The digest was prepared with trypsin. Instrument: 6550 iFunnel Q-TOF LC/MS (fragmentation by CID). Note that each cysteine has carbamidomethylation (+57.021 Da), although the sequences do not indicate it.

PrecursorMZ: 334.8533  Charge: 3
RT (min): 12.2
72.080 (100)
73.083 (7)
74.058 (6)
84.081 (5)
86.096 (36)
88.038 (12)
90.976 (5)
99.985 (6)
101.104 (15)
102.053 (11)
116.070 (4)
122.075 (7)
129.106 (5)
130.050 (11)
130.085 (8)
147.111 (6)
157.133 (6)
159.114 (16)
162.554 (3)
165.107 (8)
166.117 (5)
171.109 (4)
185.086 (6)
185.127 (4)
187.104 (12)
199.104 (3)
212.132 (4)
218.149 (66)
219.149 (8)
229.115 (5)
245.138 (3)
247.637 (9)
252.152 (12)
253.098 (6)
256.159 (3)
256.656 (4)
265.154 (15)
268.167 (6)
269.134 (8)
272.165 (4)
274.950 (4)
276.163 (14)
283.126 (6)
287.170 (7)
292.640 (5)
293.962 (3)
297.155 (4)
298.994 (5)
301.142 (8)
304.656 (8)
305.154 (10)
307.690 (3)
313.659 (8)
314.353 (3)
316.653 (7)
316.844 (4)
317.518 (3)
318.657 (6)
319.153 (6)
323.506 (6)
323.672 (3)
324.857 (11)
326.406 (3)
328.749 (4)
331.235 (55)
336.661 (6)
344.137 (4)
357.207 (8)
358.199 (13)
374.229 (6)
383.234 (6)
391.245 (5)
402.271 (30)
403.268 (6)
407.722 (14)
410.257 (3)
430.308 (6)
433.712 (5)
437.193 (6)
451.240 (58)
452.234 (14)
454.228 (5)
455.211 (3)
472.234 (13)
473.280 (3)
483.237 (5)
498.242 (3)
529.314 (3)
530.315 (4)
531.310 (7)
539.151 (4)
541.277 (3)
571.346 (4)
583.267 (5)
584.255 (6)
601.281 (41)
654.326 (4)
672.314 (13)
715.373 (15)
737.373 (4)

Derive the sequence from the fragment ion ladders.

The 3+ precursor at m/z 334.8533 corresponds to a neutral mass of 1001.538 Da.

y ions in order from the C-terminus, measured from water plus a proton (19.018):
y1 147.111: +128.093 = K
y2 218.149: +71.038 = A
y3 331.235: +113.086 = L/I
y4 402.271: +71.036 = A
y5 531.310: +129.039 = E
MH+ - last y ion: 471.24 = a gap, not read here

b series from the N-terminal end, starting value H+ (1.007):
b? 357.207: +356.200 = a gap, not read here
b? 472.234: +115.027 = D
b? 601.281: +129.047 = E
b? 672.314: +71.033 = A
Last b -> MH+ - H2O (whole peptide): 312.22 = tentatively R + R

So far the sequence reads [356.200 Da]DEALAK, with masses in place of the unread parts. L is written for L/I.

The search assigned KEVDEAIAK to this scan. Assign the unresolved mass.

KEV weighs 356.206, for the gap of 356.200.
Its calculated mass is 1001.539 Da, and the precursor gives 1001.538.

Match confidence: firm
Fragment ions:
72.080,immonium V
73.083,immonium V iso1
74.058,y(1)++
84.081,immonium K-NH3
86.096,immonium L/I
88.038,immonium D
102.053,immonium E
130.085,y(1)-NH3
147.111,y(1)
157.133,internal-AI-CO
166.117,y(3)++
185.127,internal-AI
218.149,y(2)
229.115,internal-EV
301.142,b(5)++
323.672,y(6)++
331.235,y(3)
336.661,b(6)++
357.207,b(3)
402.271,y(4)
454.228,b(4)-H2O
455.211,b(4)-NH3
472.234,b(4)
531.310,y(5)
583.267,b(5)-H2O
584.255,b(5)-NH3
601.281,b(5)
672.314,b(6)